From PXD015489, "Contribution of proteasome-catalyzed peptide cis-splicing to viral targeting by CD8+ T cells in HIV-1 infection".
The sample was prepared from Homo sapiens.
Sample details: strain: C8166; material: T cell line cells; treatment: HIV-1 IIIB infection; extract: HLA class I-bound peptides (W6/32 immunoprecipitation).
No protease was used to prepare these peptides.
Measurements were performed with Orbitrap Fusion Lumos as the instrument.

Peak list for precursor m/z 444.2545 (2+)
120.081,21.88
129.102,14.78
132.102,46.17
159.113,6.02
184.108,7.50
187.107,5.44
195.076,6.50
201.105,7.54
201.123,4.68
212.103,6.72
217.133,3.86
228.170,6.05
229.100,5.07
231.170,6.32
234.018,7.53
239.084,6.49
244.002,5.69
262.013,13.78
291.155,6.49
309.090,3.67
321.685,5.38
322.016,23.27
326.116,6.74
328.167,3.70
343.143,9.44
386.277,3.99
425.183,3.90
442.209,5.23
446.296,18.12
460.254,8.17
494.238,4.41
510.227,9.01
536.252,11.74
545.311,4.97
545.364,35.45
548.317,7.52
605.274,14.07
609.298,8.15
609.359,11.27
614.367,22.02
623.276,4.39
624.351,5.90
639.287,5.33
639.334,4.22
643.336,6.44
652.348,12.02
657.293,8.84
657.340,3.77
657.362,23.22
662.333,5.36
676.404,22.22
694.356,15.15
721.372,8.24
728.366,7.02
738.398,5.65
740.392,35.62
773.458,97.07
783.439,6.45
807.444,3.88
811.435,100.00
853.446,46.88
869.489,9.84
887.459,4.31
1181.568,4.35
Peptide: NPMVKSVL (prob. 99%)
Theoretical neutral mass: 886.4946 Da
Precursor mass error: -0.2 ppm
Backbone bonds with an ion: 6 of 7
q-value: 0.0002
Protein: Protein PRRC1 (PRRC1, Q96M27)
Protein positions: 223-230
Precursor neutral mass: 886.494 Da
Marked peaks: 132.102 y1; 184.108 a2; 195.076 b2-NH3; 212.103 b2; 231.170 y2; 326.116 b3-NH3; 328.167 internal-PMV; 343.143 b3; 425.183 b4-NH3; 442.209 b4; 446.296 y4; 545.364 y5; 657.340 b6; 676.404 y6; 738.398 b7-H2O; 773.458 y7